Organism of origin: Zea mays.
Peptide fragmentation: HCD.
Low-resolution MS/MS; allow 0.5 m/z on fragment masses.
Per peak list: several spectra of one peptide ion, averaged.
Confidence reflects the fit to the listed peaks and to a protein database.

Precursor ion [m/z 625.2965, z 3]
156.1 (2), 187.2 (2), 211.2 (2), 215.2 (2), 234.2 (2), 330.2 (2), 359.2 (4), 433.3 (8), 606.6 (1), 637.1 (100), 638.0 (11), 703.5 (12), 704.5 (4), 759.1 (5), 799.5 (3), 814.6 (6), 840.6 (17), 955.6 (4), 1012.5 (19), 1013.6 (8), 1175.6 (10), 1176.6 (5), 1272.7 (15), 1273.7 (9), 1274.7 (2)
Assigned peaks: 703.5 is y(6), 840.6 is y(7), 955.6 is y(8), 1012.5 is y(9), 1175.6 is y(10), 759.1 is y(13) 2+, 814.6 is y(14)-H2O 2+, 211.2 is b(2)-H2O, 330.2 is a(3), 637.1 is y(11) 2+ or b(11) 2+, 1272.7 is y(11) or b(11), 704.5 is y(6) 13C, 1013.6 is y(9) 13C, 1176.6 is y(10) 13C
Best match: DLEMLPYGDHTQIGER
P(correct): 90%
Alternatives: none
Modified residues: none
Matched intensity: 82%